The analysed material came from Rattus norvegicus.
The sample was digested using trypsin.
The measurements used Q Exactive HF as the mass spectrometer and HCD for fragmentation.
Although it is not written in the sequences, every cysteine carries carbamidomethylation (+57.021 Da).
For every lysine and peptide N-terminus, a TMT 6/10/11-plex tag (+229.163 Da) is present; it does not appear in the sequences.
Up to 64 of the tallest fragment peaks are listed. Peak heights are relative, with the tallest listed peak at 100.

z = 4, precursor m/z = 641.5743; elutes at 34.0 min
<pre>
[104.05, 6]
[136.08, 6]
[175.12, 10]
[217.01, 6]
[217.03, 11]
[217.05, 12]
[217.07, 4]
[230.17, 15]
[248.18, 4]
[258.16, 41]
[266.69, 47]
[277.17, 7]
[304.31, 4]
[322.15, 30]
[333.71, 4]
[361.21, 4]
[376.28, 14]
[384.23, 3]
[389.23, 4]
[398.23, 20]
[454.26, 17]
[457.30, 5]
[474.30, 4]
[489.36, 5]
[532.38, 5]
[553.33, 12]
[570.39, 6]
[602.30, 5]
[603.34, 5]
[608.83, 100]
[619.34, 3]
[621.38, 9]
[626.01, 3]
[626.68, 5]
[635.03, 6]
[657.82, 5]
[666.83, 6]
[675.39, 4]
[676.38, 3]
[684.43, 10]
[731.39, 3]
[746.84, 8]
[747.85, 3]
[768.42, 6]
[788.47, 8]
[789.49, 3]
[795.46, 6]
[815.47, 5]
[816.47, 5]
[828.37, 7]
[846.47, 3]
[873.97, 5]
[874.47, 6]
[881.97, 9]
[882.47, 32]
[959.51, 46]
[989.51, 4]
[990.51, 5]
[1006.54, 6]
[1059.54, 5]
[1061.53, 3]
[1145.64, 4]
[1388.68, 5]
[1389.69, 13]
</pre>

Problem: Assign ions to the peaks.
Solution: 136.08 [imm. Y], 230.17 [cleaved tag], 277.17 [b3^2], 333.71 [b4^2], 376.28 [y1], 389.23 [b5-H2O^2], 398.23 [b5^2], 454.26 [b2], 489.36 [y2], 553.33 [b3], 602.30 [y8^2], 657.82 [y9-H2O^2], 666.83 [y9^2], 746.84 [y10^2], 795.46 [b5], 828.37 [y11^2]

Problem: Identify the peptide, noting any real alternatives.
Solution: SHVLELYCESQCDSHLK - very high

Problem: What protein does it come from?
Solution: Neural cell adhesion molecule L1-like protein (Chl1, M0RC17), residues 544 to 560; number of other genes with the same peptide: 1.

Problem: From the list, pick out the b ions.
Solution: b2, b3, b4 and b5.